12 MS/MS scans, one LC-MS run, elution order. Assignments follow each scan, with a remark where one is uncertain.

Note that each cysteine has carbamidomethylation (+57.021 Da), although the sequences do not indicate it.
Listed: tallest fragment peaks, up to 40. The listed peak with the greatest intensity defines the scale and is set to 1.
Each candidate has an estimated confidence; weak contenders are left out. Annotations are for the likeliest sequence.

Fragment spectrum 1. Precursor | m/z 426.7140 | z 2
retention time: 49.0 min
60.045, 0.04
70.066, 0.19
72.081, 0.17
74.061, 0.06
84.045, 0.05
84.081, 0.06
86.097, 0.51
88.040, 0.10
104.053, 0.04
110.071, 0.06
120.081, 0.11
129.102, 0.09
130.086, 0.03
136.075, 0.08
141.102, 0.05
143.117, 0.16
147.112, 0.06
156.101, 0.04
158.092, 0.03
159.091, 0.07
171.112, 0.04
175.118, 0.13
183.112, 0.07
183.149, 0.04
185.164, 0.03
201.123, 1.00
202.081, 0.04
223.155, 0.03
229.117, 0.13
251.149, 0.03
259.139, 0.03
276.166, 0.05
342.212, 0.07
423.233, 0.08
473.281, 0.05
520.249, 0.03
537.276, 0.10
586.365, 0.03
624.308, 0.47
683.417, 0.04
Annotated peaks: y(1) +R = 175.118 | y(2) +T = 276.166 | y(3) +F = 423.233 | y(4) +N = 537.276 | y(5) +S = 624.308 | b(2) +DL = 229.117 | y(1)-NH3 = 158.092 | y(2)-NH3 = 259.139 | y(4)-NH3 = 520.249 | a(1) = 88.040 | a(2) = 201.123 | int(SN) = 202.081 | immonium S = 60.045 | immonium T = 74.061 | immonium L/I = 86.097 | immonium F = 120.081
Hits:
1. DLSNFTR (confidence 0.90)
PTMs: none; Formula: C36H57N11O13; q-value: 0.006; Source protein: Bryoporin-like (LOC115574957, A0A671XS76); Species: Sparus aurata; Residues the ladder does not order: D1-L2

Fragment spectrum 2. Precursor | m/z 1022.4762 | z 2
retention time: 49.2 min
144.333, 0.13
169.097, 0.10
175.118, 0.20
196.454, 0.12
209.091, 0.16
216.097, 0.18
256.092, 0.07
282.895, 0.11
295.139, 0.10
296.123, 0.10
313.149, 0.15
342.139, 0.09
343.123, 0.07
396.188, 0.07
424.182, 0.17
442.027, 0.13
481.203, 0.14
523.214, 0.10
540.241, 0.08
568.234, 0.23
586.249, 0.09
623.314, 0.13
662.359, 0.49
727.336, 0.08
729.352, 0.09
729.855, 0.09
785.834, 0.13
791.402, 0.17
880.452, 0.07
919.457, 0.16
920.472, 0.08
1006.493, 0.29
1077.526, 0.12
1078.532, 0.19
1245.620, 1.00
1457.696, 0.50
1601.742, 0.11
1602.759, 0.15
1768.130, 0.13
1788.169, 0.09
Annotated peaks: -
Hits: unassigned

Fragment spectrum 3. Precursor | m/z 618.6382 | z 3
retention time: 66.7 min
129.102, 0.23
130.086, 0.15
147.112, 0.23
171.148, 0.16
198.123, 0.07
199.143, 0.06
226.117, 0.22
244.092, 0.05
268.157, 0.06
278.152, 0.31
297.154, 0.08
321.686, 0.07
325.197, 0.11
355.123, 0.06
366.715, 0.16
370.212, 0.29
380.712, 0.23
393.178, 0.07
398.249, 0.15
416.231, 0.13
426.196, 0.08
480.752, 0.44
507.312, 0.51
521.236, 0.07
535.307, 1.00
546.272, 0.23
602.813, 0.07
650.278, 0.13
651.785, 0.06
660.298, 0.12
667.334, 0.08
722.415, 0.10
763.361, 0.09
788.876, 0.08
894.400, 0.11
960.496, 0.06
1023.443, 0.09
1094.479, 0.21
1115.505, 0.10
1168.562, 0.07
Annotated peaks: y(1) +K = 147.112 | y(2) +M = 278.152 | y(3) +D = 393.178 | y(4) +Q = 521.236 | y(5) +E = 650.278 | y(6) +I = 763.361 | y(7) +M = 894.400 | y(8) +E = 1023.443 | y(9) +A = 1094.479 | y(11)^2+ +PQ = 660.298 | b(3) +RLQ = 398.249 | b(4) +H = 535.307 | b(4)^2+ = 268.157 | b(6)^2+ +PQ = 380.712 | b(7)^2+ +A = 416.231 | b(8) +E = 960.496 | b(8)^2+ = 480.752 | b(9)^2+ +M = 546.272 | b(10)^2+ +I = 602.813 | b(11)^2+ +E = 667.334 | b(13)^2+ +QD = 788.876 | y(1)-H2O = 129.102 | y(1)-NH3 = 130.086 | y(11)-NH3^2+ = 651.785 | a(4) = 507.312 | int(PQ-CO) = 198.123 | int(PQ) = 226.117 | int(QD) = 244.092 | int(PQA) = 297.154 | int(PQAE) = 426.196
Hits:
1. RLQHPQAEMIEQDMK (confidence 0.99)
PTMs: none; Formula: C77H128N24O25S2; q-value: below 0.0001; Source protein: Periplakin (PPL, A0A671V0I1); Species: Sparus aurata; Residues the ladder does not order: R1-Q3, P5-Q6

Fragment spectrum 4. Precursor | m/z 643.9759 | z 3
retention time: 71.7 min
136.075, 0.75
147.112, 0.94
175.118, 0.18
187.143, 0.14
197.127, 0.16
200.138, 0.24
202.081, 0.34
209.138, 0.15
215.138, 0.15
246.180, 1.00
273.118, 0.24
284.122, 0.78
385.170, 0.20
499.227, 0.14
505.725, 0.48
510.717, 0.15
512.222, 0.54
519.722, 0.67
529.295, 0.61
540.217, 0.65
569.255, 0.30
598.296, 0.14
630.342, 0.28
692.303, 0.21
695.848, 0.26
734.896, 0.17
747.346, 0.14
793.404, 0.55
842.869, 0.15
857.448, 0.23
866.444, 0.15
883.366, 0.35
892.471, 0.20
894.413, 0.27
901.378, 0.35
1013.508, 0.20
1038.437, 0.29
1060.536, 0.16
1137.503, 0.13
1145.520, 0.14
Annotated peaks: y(1) +K = 147.112 | y(2) +V = 246.180 | y(5) +PAD = 529.295 | y(6) +T = 630.342 | y(7) +Y = 793.404 | y(8) +V = 892.471 | y(12)^2+ = 695.848 | b(5) = 540.217 | b(8) +PYT = 901.378 | b(9) +H = 1038.437 | b(9)^2+ = 519.722 | b(10) +V = 1137.503 | b(10)^2+ = 569.255 | b(15)^2+ = 842.869 | b(8)-H2O = 883.366 | b(9)-H2O^2+ = 510.717 | b(12)-H2O^2+ = 692.303 | a(5) = 512.222 | int(PAD) = 284.122 | int(TPAD) = 385.170 | int(HPYT) = 499.227 | int(PYTHV) = 598.296 | immonium Y = 136.075
Hits:
1. (pyro)-QGAYHPYTHVYTPADVK (confidence 0.99)
PTMs: cyclisation to pyroglutamate on the N-terminus; Formula: C90H124N22O26; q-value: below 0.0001; Source protein: Beta-hexosaminidase (HEXB, A0A671W3X0); Species: Sparus aurata; Residues the ladder does not order: Q1-H5, P6-T8, P13-D15

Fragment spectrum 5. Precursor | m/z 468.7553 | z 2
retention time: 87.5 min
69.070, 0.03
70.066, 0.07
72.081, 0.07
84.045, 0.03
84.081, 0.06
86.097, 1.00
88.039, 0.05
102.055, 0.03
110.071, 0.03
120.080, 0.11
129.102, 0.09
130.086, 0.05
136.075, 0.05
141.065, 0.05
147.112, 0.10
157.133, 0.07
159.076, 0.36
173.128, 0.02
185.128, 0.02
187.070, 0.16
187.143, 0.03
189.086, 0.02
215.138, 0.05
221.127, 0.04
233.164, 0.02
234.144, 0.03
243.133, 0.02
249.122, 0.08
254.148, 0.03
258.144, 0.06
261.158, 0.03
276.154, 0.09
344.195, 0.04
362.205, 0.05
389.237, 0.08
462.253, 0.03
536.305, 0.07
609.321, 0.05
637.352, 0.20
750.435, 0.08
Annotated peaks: y(1) +K = 147.112 | y(2) +E = 276.154 | y(3) +L = 389.237 | y(4) +F = 536.305 | y(5) +T = 637.352 | y(6) +I = 750.435 | b(2) +DA = 187.070 | y(1)-H2O = 129.102 | y(1)-NH3 = 130.086 | y(2)-H2O = 258.144 | a(1) = 88.039 | a(2) = 159.076 | int(AI-CO) = 157.133 | int(AI) = 185.128 | int(IT-CO) = 187.143 | int(IT) = 215.138 | int(TF-CO) = 221.127 | int(FL-CO) = 233.164 | int(LE) = 243.133 | int(TF) = 249.122 | int(FL) = 261.158 | int(ITF-H2O) = 344.195 | int(ITF) = 362.205 | immonium E-H2O = 84.045 | immonium K-NH3 = 84.081 | immonium L/I = 86.097 | immonium E = 102.055 | immonium F = 120.080
Hits:
1. DAITFLEK (confidence 0.99)
PTMs: none; Formula: C43H69N9O14; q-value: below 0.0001; Source protein: 26S proteasome non-ATPase regulatory subunit 13 (PSMD13, A0A671WTY6); Species: Sparus aurata; Residues the ladder does not order: D1-A2

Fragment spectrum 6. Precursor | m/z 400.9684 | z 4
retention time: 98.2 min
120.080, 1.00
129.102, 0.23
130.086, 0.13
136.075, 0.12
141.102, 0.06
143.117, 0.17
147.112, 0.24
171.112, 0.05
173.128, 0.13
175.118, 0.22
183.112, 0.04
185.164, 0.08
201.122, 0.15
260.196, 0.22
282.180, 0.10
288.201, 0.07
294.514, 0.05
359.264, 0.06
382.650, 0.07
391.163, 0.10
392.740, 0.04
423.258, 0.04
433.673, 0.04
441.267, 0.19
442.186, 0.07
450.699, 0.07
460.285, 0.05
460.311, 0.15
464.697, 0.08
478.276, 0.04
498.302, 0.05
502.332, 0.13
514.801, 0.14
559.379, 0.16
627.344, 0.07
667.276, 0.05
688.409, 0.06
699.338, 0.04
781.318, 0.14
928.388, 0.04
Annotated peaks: -
Hits: unknown

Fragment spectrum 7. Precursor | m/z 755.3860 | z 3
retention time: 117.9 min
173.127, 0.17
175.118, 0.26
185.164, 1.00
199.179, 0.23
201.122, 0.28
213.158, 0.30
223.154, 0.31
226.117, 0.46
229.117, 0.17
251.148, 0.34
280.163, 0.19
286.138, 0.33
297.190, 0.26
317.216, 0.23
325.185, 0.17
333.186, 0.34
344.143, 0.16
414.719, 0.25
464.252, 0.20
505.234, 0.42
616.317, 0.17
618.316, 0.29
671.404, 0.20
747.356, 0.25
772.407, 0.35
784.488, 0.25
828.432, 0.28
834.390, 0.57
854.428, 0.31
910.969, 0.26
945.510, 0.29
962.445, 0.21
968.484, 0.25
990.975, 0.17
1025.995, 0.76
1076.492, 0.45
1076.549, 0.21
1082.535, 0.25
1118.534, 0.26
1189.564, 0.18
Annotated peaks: -
Hits: unknown

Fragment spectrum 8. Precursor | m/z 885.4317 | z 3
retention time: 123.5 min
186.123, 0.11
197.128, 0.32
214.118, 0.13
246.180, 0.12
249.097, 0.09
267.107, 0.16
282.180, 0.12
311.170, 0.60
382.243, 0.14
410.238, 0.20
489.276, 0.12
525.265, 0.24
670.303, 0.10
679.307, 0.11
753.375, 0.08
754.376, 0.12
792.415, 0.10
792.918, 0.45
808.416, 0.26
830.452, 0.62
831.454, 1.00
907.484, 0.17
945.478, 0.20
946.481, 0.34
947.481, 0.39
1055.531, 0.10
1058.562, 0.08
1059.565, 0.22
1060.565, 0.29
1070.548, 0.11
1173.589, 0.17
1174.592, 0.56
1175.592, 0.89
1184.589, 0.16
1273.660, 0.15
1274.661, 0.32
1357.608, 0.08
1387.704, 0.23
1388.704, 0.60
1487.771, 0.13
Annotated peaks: y(2) +VK = 246.180 | y(7) = 808.416 | y(8) +V = 907.484 | y(9) +Y = 1070.548 | y(10) +N = 1184.589 | b(2) +EH = 267.107 | b(13) = 1357.608 | b(13)^2+ = 679.307 | b(2)-H2O = 249.097 | b(13)-H2O^2+ = 670.303
Hits:
1. EHGFVREEATGSGINYVGNYLDVK (confidence 0.90)
PTMs: none; Formula: C117H176N32O39; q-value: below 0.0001; Source protein: DELTA-sagatoxin-Srs1a-like (apnl, A0A671XUX8); Species: Sparus aurata; Residues the ladder does not order: E1-H2, G3-G13, G18-D22, V23-K24

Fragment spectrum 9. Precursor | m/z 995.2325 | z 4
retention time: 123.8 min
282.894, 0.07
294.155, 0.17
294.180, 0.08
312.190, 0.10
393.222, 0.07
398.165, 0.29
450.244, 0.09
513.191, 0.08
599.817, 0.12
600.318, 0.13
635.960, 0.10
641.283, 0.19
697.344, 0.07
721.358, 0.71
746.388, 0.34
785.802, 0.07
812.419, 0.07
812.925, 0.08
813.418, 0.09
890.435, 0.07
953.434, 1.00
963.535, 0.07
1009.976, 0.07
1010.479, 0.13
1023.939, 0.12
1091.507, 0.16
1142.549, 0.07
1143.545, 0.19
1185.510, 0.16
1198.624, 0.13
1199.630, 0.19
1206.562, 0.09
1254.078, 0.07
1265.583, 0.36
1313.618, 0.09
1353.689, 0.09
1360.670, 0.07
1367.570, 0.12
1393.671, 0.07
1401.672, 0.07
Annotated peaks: -
Hits: no reliable match

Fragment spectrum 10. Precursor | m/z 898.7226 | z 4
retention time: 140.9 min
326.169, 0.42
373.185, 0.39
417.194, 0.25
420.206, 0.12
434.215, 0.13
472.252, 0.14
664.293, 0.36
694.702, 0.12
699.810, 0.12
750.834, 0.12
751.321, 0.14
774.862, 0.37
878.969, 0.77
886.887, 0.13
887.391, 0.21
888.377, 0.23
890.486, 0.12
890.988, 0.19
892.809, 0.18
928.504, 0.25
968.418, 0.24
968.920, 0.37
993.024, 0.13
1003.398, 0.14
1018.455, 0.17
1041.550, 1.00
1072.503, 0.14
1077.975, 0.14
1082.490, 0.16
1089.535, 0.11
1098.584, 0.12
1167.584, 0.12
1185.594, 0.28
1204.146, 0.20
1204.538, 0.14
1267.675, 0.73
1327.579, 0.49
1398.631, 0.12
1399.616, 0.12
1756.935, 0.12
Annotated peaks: y(4) = 420.206 | y(11) = 1089.535 | y(17) = 1756.935 | y(17)^2+ = 878.969 | y(18)^2+ +V = 928.504 | y(19)^2+ +E = 993.024 | y(20)^2+ +P = 1041.550 | y(20)^3+ = 694.702 | b(10) = 1072.503 | b(11) +I = 1185.594 | b(11)-H2O = 1167.584 | int(IPD) = 326.169
Hits:
1. SLLDESKPDSIPDLPEVPTSILRPSGELSVTGDK (confidence 0.60)
2. other (confidence 0.40)
Likely also present: IATPFQVYSWTAPQVDHAMDCVR/3 at m/z 898.10, with y(3) = 434.215 | y(6) = 751.321 | y(7) = 888.377 | y(8) = 1003.398 | y(11) = 1327.579

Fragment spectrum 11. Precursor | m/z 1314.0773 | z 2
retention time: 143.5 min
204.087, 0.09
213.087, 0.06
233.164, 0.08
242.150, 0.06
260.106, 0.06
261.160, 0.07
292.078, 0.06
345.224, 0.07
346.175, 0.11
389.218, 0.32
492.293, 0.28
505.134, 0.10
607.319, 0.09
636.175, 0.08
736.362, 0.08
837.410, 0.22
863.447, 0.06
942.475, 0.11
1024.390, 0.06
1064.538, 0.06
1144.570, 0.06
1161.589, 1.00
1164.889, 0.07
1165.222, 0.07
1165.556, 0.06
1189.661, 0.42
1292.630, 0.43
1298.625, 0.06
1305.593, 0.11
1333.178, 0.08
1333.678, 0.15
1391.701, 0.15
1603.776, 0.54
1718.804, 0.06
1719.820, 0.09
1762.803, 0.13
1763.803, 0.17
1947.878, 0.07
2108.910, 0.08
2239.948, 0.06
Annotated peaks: y(3) +AVR = 345.224 | y(4) +F = 492.293 | y(5) +D = 607.319 | y(6) +E = 736.362 | y(7) +T = 837.410 | y(9) +NI = 1064.538 | y(10) +P = 1161.589 | y(11) +M = 1292.630 | y(12) +V = 1391.701 | y(14) +PD = 1603.776 | y(15) +D = 1718.804 | y(17) +ND = 1947.878 | b(2) +FL = 261.160 | b(3) +Q = 389.218 | b(8) = 1024.390 | y(10)-NH3 = 1144.570 | a(2) = 233.164 | int(DP) = 213.087 | int(LQ) = 242.150 | int(QM) = 260.106 | int(MC) = 292.078 | int(CNDD) = 505.134 | y(15) 13C = 1719.820
Hits:
1. FLQMCNDDPDVMPNITEDFAVR (confidence 0.99)
PTMs: only the fixed ones; Formula: C112H171N29O38S3; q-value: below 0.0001; Source protein: 2-oxoglutarate dehydrogenase complex component E1 (OGDH, A0A671TLQ0); Species: Sparus aurata; Residues the ladder does not order: F1-L2, M4-C5, N6-D7, P9-D10, N14-I15, A20-R22

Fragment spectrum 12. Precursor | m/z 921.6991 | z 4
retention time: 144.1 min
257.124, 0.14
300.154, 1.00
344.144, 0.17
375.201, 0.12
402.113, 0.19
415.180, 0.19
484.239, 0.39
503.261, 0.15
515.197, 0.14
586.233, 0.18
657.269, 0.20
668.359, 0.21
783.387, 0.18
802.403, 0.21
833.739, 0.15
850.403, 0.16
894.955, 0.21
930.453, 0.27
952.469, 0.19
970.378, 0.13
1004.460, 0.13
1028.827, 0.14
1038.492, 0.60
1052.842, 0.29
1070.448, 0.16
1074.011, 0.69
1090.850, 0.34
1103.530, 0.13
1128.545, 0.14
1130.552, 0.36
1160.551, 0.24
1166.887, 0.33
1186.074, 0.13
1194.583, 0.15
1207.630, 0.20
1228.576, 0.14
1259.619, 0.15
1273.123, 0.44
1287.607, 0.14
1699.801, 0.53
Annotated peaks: -
Hits: none found

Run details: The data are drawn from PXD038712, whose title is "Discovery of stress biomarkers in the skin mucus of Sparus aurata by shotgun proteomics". Species of origin: Sparus aurata. Sample conditions: material: skin mucus; treatment: hypoxia. For digestion, trypsin was used. The instrument was Q Exactive.